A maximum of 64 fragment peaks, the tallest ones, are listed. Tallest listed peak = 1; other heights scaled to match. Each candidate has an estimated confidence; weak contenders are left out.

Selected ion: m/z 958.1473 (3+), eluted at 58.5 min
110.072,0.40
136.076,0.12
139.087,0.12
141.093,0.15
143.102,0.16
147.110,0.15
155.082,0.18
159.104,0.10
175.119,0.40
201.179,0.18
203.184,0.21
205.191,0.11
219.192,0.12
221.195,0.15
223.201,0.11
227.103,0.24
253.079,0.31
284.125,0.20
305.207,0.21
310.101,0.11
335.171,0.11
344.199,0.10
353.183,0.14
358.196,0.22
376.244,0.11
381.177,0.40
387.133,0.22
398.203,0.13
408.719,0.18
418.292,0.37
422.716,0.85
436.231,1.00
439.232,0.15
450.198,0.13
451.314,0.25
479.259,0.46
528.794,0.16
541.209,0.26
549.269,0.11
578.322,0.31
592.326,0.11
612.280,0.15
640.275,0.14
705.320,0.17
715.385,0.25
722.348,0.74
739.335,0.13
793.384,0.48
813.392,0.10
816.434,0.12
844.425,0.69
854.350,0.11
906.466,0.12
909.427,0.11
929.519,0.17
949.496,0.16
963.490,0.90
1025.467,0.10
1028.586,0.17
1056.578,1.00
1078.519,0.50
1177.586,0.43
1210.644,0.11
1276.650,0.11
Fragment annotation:
110.07,H immonium
136.08,Y immonium
155.08,internal-PG
175.12,y1
227.10,internal-PE
284.13,internal-GPE
358.20,b3++
381.18,internal-PGPE
387.13,internal-PEC[Carbamidomethyl]
418.29,b1
422.72,b4++
439.23,y3
479.26,b5++
528.79,b6++
541.21,internal-PGPEC[Carbamidomethyl]
578.32,b2
640.28,internal-PGPEC[Carbamidomethyl]V
705.32,y6-NH3
715.39,b3
722.35,y6
793.38,y7
816.43,a4
844.43,b4
906.47,y8
963.49,y9
1028.59,a6
1056.58,b6
1078.52,y10
1177.59,y11
1210.64,b8
1276.65,y12
Peptide: [iTRAQ8plex]-LC[Carbamidomethyl]HELVPGPEC[Carbamidomethyl]VVDGLAPGETYR - 0.99
Chemical formula: C118[13C]7H198N33[15N]O39S2
Intensity explained: 66%
Bonds covered: 16 of 22
Measured neutral mass: 2871.420 Da
Residues whose order the peaks leave open: P7-G8, P9-C11, P18-E20, T21-Y22

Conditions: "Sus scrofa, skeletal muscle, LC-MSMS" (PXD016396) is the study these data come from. Organism: Sus scrofa domesticus. Sample details: run type: fraction series; strain: Duroc x Landrace x Large White crossbred; material: longissimus dorsi skeletal muscle; multiplexed diets: control (1.31% lysine), lysine deficiency (0.83% lysine), lysine rescue, pooled reference; fraction: 14. Enzyme: trypsin. Instrument: Orbitrap Fusion, HCD.